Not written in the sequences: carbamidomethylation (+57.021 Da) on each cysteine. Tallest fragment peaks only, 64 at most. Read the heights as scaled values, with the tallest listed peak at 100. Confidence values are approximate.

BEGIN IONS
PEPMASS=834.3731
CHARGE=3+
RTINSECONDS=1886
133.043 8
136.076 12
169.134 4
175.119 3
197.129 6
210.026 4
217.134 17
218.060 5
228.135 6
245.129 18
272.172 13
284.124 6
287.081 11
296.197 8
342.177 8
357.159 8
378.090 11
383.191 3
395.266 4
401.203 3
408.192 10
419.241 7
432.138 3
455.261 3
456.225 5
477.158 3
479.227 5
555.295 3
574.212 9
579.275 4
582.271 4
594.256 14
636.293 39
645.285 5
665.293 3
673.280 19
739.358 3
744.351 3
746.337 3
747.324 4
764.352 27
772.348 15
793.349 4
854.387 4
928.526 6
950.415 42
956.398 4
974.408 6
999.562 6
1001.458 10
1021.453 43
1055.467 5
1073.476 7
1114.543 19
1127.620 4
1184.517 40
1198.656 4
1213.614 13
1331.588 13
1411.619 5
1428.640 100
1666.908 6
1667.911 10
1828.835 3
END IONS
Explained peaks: 1428.64 = y_12, 1021.45 = y_9, 950.42 = y_8, 1184.52 = y_10, 636.29 = y_5, 764.35 = y_6, 673.28 = b_6, 245.13 = int. PF, 217.13 = int. PF-CO, 772.35 = b_7, 594.26 = int. PFYAD, 1331.59 = y_11, 272.17 = y_2, 136.08 = immonium Y, 378.09 = b_3, 408.19 = int. PFY, 574.21 = b_5, 133.04 = immonium C(cam), 357.16 = int. CPV, 296.20 = int. PVV, 419.24 = y_3, 1073.48 = b_10, 197.13 = int. PV, 974.41 = b_9, 218.06 = b_2, 1411.62 = y_12-NH3, 645.29 = a_6, 456.23 = int. CPVV, 1055.47 = b_10-H2O, 479.23 = int. PFYA, 747.32 = y_6-NH3, 956.40 = b_9-H2O, 395.27 = int. PVVV, 169.13 = int. PV-CO, 579.28 = y_4, 744.35 = a_7, 175.12 = y_1, 665.29 = int. PFYADA, 1828.84 = y_16, 401.20 = int. VVN(deam)S
Sequence: GCCPVVVN(deam)SVPFYADAQGCFPR
Confidence: high, 95%
Mods: deamidation on N8 | Formula: C109H161N29O33S3 | Theoretical neutral mass: 2500.0974 Da | Backbone bonds with an ion: 17 of 21 | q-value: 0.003 | Source protein: Uncharacterized protein (ACA1_074730, L8HHH3) | Residues: 34-55 | Taxon: Acanthamoeba castellanii

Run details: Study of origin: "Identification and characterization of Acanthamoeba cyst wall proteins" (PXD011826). Taxonomy: Acanthamoeba castellanii str. Neff. Proteomic identification of cyst wall proteins of Acanthamoeba castellanii from purified mature cyst walls. Biological replicates were digested in solution or in gel with trypsin or chymotrypsin and analysed by LC-MS/MS to identify lectin families. Digestion protease: trypsin.